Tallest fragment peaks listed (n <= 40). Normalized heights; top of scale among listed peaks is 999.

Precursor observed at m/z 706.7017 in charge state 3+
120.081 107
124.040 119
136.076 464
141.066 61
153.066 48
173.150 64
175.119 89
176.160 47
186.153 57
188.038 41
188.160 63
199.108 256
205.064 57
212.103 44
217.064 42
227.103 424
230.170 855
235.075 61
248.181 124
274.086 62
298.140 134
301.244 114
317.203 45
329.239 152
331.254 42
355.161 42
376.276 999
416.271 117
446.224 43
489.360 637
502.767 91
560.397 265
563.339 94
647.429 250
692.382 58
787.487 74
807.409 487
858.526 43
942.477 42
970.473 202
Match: (tmt)-VSFEDYPEAGM(ox)SALK(tmt) [0.99]
Modifications: a TMT 6/10/11-plex tag on the N-terminus, oxidation on M11 and a TMT 6/10/11-plex tag on K15
Elemental formula: C89[13C]8H150N18[15N]2O30S
Monoisotopic mass: 2117.0757 Da
Bond coverage: 10 of 14
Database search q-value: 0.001
Taxon: Emiliania huxleyi
Measured neutral mass: 2117.083 Da
Matched peaks:
- imm(F), 120.08
- imm(Y), 136.08
- int(PE-CO), 199.11
- int(GM(ox)), 205.06
- int(M(ox)S-H2O), 217.06
- int(PE), 227.10
- whole tag, 230.17
- int(M(ox)S), 235.08
- int(PEA), 298.14
- a(1), 301.24
- b(1), 329.24
- int(PEAG), 355.16
- y(1), 376.28
- b(2), 416.27
- y(2), 489.36
- y(3), 560.40
- b(3), 563.34
- y(4), 647.43
- b(4), 692.38
- y(6)-CH4SO, 787.49
- b(5), 807.41
- y(7)-CH4SO, 858.53
- a(6), 942.48
- b(6), 970.47

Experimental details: In terms of species, the sample is from Emiliania huxleyi. Quantitative TMT proteomics of whole-cell Emiliania huxleyi proteome over a 24 hour light/dark cycle, and comparing calcifying C-cells with non-calcifying N-cells. The design samples time points across the diel cycle. Protease: trypsin. Acquisition: HCD on Q Exactive HF.